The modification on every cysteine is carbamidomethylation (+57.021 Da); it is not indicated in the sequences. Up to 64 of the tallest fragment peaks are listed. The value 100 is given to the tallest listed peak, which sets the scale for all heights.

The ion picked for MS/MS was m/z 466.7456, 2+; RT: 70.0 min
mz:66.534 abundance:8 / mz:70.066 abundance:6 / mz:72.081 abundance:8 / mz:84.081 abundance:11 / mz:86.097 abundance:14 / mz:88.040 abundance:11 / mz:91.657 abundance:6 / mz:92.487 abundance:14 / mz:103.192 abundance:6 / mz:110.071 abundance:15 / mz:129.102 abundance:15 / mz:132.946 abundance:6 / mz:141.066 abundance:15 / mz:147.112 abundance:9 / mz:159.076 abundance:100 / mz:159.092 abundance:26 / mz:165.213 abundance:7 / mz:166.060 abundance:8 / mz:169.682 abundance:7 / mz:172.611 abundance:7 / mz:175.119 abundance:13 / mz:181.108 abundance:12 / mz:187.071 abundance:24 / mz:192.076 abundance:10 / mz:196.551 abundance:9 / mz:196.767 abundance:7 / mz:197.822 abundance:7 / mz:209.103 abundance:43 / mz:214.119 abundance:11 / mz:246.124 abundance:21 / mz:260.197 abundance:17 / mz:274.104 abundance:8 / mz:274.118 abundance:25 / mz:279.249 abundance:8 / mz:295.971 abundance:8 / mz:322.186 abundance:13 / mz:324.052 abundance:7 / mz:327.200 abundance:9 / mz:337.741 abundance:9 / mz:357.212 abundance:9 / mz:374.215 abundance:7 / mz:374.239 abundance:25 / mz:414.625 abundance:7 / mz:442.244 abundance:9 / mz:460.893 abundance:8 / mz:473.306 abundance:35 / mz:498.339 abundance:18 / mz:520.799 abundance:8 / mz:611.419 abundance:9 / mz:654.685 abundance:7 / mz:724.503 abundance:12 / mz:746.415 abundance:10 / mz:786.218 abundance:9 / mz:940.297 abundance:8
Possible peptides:
* DASWVNLK, 99%
Mods: none; Formula: C42H65N11O13; Share of listed intensity explained: 45%; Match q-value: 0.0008
Peak labels: {"immonium V": 72.081, "immonium K-NH3": 84.081, "immonium L/I": 86.097, "a1": 88.040, "y1-H2O": 129.102, "y1": 147.112, "a2": 159.076, "immonium W": 159.092, "b2": 187.071, "y2": 260.197, "b3": 274.104, "internal VNL": 327.200, "y3-NH3": 357.212, "y3": 374.239, "y4": 473.306, "y6": 746.415}

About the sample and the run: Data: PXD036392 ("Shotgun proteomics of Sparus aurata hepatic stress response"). organism=Sparus aurata. Sample details: material: liver; trial: overcrowding; time: 54 days. Proteolysis was carried out with trypsin. The mass spectrometer used for acquisition was Q Exactive.